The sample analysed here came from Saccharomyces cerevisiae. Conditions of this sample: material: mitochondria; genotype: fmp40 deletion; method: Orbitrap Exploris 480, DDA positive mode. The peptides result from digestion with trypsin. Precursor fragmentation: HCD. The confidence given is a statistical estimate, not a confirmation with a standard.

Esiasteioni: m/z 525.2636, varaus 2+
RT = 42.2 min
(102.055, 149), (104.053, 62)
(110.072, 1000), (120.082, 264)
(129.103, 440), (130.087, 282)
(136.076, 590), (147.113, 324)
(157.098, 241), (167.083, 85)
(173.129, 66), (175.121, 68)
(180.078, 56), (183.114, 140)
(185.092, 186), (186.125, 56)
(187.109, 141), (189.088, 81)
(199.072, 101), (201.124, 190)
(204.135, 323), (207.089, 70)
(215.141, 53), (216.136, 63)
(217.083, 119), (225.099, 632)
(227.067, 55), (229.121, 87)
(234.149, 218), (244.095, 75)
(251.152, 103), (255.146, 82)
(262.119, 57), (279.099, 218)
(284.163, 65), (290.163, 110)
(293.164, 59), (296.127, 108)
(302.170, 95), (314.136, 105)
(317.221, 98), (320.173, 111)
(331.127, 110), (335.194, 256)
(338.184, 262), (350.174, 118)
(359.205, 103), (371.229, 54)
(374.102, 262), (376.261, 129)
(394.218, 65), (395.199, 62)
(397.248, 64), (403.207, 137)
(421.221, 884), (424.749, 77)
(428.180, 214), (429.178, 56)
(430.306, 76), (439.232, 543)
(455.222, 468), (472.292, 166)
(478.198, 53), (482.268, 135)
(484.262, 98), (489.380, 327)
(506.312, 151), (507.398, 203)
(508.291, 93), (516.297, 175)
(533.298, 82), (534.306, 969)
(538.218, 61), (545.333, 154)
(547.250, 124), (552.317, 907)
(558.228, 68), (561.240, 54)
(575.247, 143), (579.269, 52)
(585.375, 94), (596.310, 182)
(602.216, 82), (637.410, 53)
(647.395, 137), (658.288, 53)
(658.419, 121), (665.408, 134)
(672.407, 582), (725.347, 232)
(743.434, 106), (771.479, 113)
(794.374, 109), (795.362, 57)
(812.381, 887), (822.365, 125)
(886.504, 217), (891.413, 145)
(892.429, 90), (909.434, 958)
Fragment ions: 102.055: a1, 104.053: imm(M), 129.103: y1-H2O, 130.087: y1-NH3, 147.113: y1, 186.125: y2-H2O, 187.109: y2-NH3, 204.135: y2, 217.083: a2, 227.067: b2-H2O, 317.221: y3, 374.102: b3-H2O, 430.306: y4, 545.333: y5, 602.216: b5-H2O, 658.419: y6
Proposed sequence: EDM(+15.99)IDLLGK
Est. probability: 90%
Precursor mass error: +1.5 ppm | Cleavages seen: 6 of 8 | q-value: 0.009 | Protein's organism: Saccharomyces cerevisiae | Measured neutral mass: 1048.513 Da | Residues the ladder does not order: E1-M3